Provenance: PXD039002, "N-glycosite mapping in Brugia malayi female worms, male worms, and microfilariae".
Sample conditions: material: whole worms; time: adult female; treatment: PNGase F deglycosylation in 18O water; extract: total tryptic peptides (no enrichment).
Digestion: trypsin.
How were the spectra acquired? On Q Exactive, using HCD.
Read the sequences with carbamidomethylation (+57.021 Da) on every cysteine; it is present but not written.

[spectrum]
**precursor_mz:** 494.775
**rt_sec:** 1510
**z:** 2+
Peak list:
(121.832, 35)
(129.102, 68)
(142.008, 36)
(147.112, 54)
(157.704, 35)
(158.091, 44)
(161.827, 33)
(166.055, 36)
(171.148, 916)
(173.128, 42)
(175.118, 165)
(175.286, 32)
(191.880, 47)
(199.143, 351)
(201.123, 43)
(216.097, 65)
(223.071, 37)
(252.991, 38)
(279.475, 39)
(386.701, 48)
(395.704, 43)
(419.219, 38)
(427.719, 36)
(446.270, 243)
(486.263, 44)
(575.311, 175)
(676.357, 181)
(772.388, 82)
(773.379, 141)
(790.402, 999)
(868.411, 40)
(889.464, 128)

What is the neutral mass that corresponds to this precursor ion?
Evaluating 2 × (m/z − 1.00728) gives 987.535 Da.

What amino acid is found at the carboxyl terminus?
Residue: arginine (R).

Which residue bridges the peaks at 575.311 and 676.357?
It works out to 101.046, which fits threonine (T) (residue mass 101.048).

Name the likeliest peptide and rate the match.
VVNTEATVR
Assignment confidence: 0.99
Lower-ranked matches: none in contention

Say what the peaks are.
175.118 -> y1 +R, 446.270 -> y4 +ATV, 575.311 -> y5 +E, 676.357 -> y6 +T, 790.402 -> y7 +N, 395.704 -> y7 2+, 889.464 -> y8 +V, 199.143 -> b2 +VV, 158.091 -> y1-NH3, 772.388 -> y7-H2O, 773.379 -> y7-NH3, 386.701 -> y7-H2O 2+, 171.148 -> a2, 486.263 -> precursor-NH3 2+, 173.128 -> int(TV-CO), 201.123 -> int(TV), 216.097 -> int(NT)

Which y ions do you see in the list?
y1, y4, y5, y6, y7 and y8.

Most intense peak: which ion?
Assignment for m/z 790.402: y7, i.e. the last 7 residues (NTEATVR), charge 1+.

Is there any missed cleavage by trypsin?
Zero.

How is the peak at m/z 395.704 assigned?
m/z 395.704: y7 2+, the last 7 residues (NTEATVR), charge 2+.